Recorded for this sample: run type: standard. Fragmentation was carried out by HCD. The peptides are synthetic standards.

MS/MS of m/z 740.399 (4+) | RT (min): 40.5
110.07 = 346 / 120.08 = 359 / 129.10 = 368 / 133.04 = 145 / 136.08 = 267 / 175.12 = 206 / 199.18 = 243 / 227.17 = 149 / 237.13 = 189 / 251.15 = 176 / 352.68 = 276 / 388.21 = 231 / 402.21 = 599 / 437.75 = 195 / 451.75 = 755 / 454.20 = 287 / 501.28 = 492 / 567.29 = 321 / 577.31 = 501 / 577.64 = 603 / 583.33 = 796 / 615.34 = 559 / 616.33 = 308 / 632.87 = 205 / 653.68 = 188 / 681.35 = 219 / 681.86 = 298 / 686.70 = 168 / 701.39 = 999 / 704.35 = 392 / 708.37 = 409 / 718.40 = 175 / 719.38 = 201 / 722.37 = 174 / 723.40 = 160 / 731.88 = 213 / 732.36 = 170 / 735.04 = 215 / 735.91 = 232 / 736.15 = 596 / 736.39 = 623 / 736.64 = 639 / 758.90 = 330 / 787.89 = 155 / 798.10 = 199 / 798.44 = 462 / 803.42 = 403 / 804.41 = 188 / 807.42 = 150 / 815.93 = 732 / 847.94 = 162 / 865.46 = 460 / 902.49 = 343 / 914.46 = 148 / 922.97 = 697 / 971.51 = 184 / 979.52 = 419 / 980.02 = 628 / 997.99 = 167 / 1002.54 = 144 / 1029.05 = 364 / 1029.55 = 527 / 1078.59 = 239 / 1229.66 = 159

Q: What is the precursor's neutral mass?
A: From (m/z − 1.00728) × 4 we get 2957.567 Da.

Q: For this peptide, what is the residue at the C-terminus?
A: Arginine, R.

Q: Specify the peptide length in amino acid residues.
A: Number of residues: 26.

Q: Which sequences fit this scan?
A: SGTAHIHVVVLDVNDHVPQFSRLVYR [firm]

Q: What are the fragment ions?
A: 701.39 = y11(2+), 583.33 = y9(2+), 451.75 = b9(2+), 815.93 = y13(2+), 922.97 = y15(2+), 736.64 = parent-NH3(4+)+2i, 980.02 = y16(2+)+i, 736.39 = parent-NH3(4+)+i, 577.64 = y14(3+)+i, 402.21 = b8(2+), 736.15 = parent-NH3(4+), 615.34 = b12(2+), 1029.55 = y17(2+)+i, 577.31 = y14(3+), 501.28 = b10(2+), 798.44 = y20(3+)+i, 865.46 = y14(2+), 979.52 = y16(2+), 803.42 = b8, 704.35 = b7, 1029.05 = y17(2+), 120.08 = immonium F, 110.07 = immonium H, 902.49 = b9, 758.90 = y12(2+), 567.29 = b6, 454.20 = b5, 352.68 = b7(2+), 136.08 = immonium Y, 1078.59 = y18(2+), 388.21 = int(HIH), 175.12 = y1, 632.87 = y10(2+), 798.10 = y20(3+), 237.13 = int(HV), 251.15 = int(HI), 847.94 = b16(2+), 1229.66 = b12, 807.42 = y13-NH3(2+), 914.46 = y15-NH3(2+)

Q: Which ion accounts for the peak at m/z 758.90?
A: The peak at m/z 758.90 is the ion y12(2+), which here means the last 12 residues (DHVPQFSRLVYR), charge 2+.